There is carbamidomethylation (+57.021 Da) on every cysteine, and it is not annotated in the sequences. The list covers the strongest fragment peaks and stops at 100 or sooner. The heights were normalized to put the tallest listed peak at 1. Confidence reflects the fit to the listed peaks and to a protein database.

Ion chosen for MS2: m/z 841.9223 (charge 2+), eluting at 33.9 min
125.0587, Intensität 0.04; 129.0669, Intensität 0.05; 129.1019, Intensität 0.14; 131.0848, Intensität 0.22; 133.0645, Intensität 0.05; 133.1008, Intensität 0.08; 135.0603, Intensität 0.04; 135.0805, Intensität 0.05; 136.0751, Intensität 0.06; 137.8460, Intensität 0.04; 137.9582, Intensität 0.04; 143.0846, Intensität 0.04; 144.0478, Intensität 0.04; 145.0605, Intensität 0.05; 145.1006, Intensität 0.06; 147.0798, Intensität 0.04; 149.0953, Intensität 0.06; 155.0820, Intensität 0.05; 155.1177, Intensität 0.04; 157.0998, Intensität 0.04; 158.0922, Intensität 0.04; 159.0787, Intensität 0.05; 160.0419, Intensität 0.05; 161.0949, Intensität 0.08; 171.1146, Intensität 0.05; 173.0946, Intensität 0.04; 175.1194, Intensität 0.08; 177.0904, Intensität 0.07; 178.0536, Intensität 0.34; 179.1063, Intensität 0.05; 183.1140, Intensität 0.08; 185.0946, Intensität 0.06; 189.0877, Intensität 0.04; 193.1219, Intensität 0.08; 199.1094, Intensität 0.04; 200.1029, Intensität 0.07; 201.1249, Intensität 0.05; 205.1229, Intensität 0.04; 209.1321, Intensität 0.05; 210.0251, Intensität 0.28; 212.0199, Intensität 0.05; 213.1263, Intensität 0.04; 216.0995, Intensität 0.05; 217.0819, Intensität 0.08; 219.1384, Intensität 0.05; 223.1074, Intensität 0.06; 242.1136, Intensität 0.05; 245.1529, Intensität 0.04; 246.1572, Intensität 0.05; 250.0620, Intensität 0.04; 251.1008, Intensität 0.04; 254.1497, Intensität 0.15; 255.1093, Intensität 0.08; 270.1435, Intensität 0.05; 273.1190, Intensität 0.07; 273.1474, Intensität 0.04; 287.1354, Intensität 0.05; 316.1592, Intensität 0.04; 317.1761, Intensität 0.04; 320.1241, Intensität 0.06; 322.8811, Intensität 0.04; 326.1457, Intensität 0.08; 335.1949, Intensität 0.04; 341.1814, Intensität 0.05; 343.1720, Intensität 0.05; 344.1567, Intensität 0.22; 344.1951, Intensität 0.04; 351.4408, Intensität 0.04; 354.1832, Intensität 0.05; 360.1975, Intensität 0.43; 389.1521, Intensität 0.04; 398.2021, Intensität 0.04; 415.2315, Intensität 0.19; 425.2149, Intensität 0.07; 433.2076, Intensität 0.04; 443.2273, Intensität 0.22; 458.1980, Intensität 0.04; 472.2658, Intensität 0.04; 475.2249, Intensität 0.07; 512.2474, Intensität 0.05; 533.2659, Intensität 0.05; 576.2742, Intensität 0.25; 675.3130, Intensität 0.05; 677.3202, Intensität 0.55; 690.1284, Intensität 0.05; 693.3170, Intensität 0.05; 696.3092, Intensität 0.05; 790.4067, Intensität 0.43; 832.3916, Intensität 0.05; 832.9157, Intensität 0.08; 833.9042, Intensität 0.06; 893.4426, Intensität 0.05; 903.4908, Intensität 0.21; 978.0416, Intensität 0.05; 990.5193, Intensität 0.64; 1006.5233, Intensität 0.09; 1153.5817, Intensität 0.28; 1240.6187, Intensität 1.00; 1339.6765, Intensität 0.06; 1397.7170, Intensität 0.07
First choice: AGASGVSYSLLTTDNAR
Assignment confidence: very high
PTMs: none
Precursor mass error: +1.7 ppm
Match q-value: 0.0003
Protein's organism: Dictyostelium discoideum
Observed mass: 1681.830 Da
Residues the ladder does not order: A1-G2
Ions assigned:
129.0669  b2+
136.0751  Y immonium
145.0605  internal SG
158.0922  y1-NH3+
175.1194  y1+
183.1140  internal SL-H2O
189.0877  internal TD-CO
200.1029  b3+
201.1249  internal SL
216.0995  internal GAS
217.0819  internal TD
223.1074  internal SY-CO
246.1572  y2+
251.1008  internal SY
273.1190  internal GASG
287.1354  b4+
316.1592  a5+
326.1457  b5-H2O+
343.1720  y3-NH3+
344.1567  b5+
360.1975  y3+
415.2315  a6+
425.2149  b6-H2O+
443.2273  b6+
458.1980  y4-NH3+
475.2249  y4+
512.2474  b7-H2O+
576.2742  y5+
675.3130  b8-H2O+
677.3202  y6+
693.3170  b8+
790.4067  y7+
832.9157  p-H2O++
893.4426  b10+
903.4908  y8+
990.5193  y9+
1006.5233  b11+
1153.5817  y10+
1240.6187  y11+
1339.6765  y12+

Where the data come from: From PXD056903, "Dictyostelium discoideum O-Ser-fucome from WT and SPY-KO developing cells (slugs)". Source species: Dictyostelium discoideum. The sample: strain: AX3; genotype: wild type; treatment: immunoprecipitation with anti-O-Ser-fucose antibody; extract: anti-FOS immunoprecipitate. Cleavage enzyme: trypsin. Fragment spectra were generated by HCD and measured on Q Exactive Plus.